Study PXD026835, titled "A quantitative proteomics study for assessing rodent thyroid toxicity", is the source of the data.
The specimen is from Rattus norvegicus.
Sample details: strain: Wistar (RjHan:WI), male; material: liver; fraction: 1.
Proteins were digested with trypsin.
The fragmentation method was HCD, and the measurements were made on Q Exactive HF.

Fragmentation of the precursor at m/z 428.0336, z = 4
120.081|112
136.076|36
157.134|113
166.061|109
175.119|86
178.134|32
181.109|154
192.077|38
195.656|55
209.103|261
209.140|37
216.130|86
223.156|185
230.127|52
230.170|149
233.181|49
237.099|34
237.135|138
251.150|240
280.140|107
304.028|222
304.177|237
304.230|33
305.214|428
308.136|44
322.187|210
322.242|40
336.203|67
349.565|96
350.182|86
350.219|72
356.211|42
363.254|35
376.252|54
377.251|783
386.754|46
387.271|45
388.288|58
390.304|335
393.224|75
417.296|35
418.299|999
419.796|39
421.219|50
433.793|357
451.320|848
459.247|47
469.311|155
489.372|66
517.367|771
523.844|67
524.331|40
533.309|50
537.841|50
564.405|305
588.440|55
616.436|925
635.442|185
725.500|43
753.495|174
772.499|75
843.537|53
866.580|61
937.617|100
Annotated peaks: 181.11 internal AH-CO, 209.10 internal AH, 209.14 internal VH-CO, 223.16 internal HL-CO, 237.14 internal VH, 251.15 internal HL, 280.14 internal AHA, 305.21 cleaved tag, 322.19 internal HLA, 336.20 internal VVH, 350.22 internal VHL, 377.25 b4 2+, 386.75 y4 2+, 390.30 a1, 393.22 internal LAHA, 418.30 b1, 433.79 b5 2+, 451.32 y1, 459.25 internal HLAH, 469.31 b6 2+, 489.37 a2, 517.37 b2, 537.84 b7 2+, 564.41 y2, 588.44 a3, 616.44 b3, 635.44 y3, 725.50 a4, 753.50 b4, 772.50 y4, 843.54 y5, 866.58 b5, 937.62 b6
First choice: [TMTpro]-IVVHLAHALK[TMTpro]
Probability: 0.99
Mods: a TMTpro tag on the N-terminus and a TMTpro tag on K10; Formula: C68[13C]14H139N17[15N]4O17; Calculated mass: 1708.1009 Da; Mass error: +2.6 ppm; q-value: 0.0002; Order not fixed by the main ion series: none